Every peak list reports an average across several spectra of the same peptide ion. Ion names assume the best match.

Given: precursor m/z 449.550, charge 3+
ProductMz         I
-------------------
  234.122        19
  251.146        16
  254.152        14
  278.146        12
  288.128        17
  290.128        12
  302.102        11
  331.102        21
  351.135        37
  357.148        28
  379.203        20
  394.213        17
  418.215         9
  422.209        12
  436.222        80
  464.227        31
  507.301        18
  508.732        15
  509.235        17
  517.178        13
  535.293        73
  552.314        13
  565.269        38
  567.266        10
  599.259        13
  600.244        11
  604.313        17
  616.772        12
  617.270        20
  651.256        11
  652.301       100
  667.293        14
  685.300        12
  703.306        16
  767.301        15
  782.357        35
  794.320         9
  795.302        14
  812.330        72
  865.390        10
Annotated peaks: 251.146 (b2), 278.146 (y2), 288.128 (internal-TW), 379.203 (b3), 418.215 (b4-H2O), 422.209 (internal-HQGV), 436.222 (b4), 464.227 (y3), 507.301 (a5), 535.293 (b5), 565.269 (y4), 617.270 (y10(2+)), 652.301 (y5), 782.357 (b7), 794.320 (y6-H2O), 795.302 (y6-NH3), 812.330 (y6), 865.390 (b8-H2O)
First choice: IHQGVC[Carbamidomethyl]STWMK
Reliability: 0.99
Other contenders: none in contention
Monoisotopic mass: 1345.6271 Da

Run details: The sample material stems from Zea mays. Fragmentation used: CID.